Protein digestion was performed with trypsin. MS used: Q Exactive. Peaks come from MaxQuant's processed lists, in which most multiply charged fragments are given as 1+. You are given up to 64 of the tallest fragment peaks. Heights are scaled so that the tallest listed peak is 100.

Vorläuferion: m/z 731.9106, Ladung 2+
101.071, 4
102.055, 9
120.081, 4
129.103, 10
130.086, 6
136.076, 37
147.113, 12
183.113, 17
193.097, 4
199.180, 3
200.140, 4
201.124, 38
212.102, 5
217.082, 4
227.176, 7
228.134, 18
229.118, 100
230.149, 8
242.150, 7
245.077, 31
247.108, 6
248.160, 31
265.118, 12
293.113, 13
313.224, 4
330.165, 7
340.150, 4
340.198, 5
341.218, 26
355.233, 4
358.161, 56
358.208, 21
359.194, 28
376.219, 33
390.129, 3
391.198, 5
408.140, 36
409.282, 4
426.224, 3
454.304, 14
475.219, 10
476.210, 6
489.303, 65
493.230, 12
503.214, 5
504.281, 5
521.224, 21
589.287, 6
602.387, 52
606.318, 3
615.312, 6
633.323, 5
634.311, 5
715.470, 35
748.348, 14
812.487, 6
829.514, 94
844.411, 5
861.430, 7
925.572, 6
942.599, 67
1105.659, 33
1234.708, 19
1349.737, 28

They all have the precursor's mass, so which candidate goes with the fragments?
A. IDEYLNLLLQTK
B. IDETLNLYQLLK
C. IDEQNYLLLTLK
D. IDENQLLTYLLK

A

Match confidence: 99%
Peak identities: 101.07 immonium Q, 102.06 immonium E, 129.10 y1-H2O, 130.09 y1-NH3, 136.08 immonium Y, 147.11 y1, 199.18 LL-CO internal, 200.14 LN-CO internal, 201.12 a2, 217.08 DE-CO internal, 227.18 LL internal, 228.13 LN internal, 229.12 b2, 230.15 y2-H2O, 242.15 LQ internal, 245.08 DE internal, 248.16 y2, 265.12 EY-CO internal, 293.11 EY internal, 330.17 a3, 340.15 b3-H2O, 341.22 LNL internal, 355.23 LLQ internal, 358.16 b3, 358.21 y3-H2O, 359.19 y3-NH3, 376.22 y3, 390.13 DEY-H2O internal, 391.20 YLN internal, 408.14 DEY internal, 454.30 LNLL internal, 489.30 y4, 493.23 a4, 503.21 b4-H2O, 504.28 YLNL internal, 521.22 b4, 602.39 y5, 606.32 a5, 634.31 b5, 715.47 y6, 748.35 b6, 812.49 y7-NH3, 829.51 y7, 844.41 b7-NH3, 861.43 b7, 925.57 y8-NH3, 942.60 y8, 1105.66 y9, 1234.71 y10, 1349.74 y11